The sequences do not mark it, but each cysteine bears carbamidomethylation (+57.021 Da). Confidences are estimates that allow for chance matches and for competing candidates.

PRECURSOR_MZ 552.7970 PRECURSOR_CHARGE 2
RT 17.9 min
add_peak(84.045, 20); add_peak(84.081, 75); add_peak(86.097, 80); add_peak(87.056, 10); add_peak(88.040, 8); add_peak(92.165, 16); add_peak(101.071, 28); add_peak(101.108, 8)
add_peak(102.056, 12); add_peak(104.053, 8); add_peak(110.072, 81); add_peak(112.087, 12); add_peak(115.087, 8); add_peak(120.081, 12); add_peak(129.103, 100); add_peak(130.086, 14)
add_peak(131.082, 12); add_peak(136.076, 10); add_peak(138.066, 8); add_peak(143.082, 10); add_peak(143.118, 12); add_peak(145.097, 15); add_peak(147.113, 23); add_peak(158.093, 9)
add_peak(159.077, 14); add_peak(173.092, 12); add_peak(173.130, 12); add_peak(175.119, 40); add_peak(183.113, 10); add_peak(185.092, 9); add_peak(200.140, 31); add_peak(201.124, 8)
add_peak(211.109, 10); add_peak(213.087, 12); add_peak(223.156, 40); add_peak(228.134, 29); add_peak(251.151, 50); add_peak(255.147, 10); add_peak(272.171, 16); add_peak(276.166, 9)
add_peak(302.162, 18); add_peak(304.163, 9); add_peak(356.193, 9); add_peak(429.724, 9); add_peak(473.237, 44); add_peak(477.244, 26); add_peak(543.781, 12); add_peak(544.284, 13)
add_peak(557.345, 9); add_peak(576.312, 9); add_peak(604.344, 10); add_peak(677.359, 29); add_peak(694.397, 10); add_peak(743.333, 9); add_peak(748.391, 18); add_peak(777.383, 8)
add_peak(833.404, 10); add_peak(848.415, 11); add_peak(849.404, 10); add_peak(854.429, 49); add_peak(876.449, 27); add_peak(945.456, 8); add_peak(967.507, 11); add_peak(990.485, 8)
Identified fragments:
175.119: y1
272.171: y2
557.345: y5
694.397: y6
854.429: y7
967.507: y8
251.151: b2
833.404: b7
158.093: y1-NH3
255.147: y2-NH3
223.156: a2
543.781: p-H2O++
544.284: p-NH3++
86.097: L/I immonium
110.072: H immonium
112.087: R-NH3 immonium
Likeliest peptide: HLCHTALPR
Chance of being right: 99%
Competing matches: n/a
Elemental formula: C47H77N17O12S
Precursor error: +12.3 ppm
Intensity explained: 35%
Bonds covered: 6 of 8
Protein: Actin-binding protein WASF1 (Wasf1, Q8R5H6)

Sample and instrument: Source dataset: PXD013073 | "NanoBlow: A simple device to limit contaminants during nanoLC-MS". The sample is from Mus musculus. Conditions of this sample: material: brain tryptic digest; dose: 100 ng peptide injected. Cleaved with trypsin. Instrument: Q Exactive; fragmentation: HCD.